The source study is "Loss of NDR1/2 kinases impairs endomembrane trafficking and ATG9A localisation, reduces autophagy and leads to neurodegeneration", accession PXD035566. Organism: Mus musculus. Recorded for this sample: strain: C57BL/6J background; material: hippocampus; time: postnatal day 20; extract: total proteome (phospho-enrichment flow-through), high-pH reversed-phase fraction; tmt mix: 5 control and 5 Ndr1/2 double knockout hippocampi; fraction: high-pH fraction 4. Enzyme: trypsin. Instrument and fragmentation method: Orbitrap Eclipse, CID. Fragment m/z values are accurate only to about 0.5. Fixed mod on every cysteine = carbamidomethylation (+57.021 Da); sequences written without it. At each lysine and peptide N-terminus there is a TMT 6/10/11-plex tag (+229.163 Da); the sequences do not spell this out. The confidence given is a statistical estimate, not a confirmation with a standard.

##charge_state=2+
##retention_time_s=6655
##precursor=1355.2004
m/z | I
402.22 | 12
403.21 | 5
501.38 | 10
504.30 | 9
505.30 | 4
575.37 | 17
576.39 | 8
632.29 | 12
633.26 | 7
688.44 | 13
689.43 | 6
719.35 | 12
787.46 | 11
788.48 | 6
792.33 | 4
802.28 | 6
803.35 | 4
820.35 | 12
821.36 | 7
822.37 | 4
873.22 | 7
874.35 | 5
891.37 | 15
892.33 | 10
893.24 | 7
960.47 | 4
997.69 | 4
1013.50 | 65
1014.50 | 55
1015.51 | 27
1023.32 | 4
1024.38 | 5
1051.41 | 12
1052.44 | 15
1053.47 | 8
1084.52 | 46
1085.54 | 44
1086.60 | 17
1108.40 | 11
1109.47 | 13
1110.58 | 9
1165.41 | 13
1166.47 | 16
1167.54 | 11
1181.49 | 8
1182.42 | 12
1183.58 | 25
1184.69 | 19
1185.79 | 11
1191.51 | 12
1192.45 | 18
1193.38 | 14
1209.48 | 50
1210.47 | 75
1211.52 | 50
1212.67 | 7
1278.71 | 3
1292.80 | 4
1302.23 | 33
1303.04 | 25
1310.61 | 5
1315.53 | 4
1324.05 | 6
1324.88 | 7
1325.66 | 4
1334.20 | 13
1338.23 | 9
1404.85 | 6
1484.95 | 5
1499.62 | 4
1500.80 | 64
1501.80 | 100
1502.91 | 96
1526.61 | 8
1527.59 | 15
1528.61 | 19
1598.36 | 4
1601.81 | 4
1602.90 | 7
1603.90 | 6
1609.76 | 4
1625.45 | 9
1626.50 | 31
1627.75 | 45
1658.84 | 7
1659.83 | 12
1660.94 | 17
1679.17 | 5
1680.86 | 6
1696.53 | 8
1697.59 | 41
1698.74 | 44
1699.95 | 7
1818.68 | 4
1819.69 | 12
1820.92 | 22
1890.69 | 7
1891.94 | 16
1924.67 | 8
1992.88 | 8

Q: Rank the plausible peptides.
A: GDVMSTACGTPGYVAPEVLAQK, 99%

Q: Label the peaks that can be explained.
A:
m/z 1013.50: y7
m/z 1500.80: y12
m/z 1209.48: b10
m/z 1084.52: y8
m/z 1183.58: y9
m/z 1184.69: y9+i
m/z 575.37: y3
m/z 1166.47: y9-NH3
m/z 891.37: b7
m/z 688.44: y4
m/z 1051.41: b8
m/z 402.22: b2
m/z 820.35: b6
m/z 1191.51: b10-H2O
m/z 719.35: b5
m/z 632.29: b4
m/z 787.46: y5
m/z 1108.40: b9
m/z 1167.54: y9-NH3+i
m/z 892.33: b7+i
m/z 501.38: b3
m/z 1625.45: b14
m/z 504.30: y2
m/z 1696.53: b15
m/z 576.39: y3+i
m/z 1181.49: a10
m/z 1526.61: b13
m/z 821.36: b6+i
m/z 873.22: b7-H2O
m/z 1658.84: y14
m/z 802.28: b6-H2O
m/z 689.43: y4+i
m/z 788.48: y5+i
m/z 874.35: b7-H2O+i
m/z 403.21: b2+i
m/z 803.35: b6-H2O+i
m/z 1601.81: y13
m/z 1023.32: a8
m/z 505.30: y2+i
m/z 792.33: a6

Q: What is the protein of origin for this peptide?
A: Calcium/calmodulin-dependent protein kinase type 1D (Camk1d, Q8BW96), residues 175 to 196.

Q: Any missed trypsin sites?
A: No site was missed.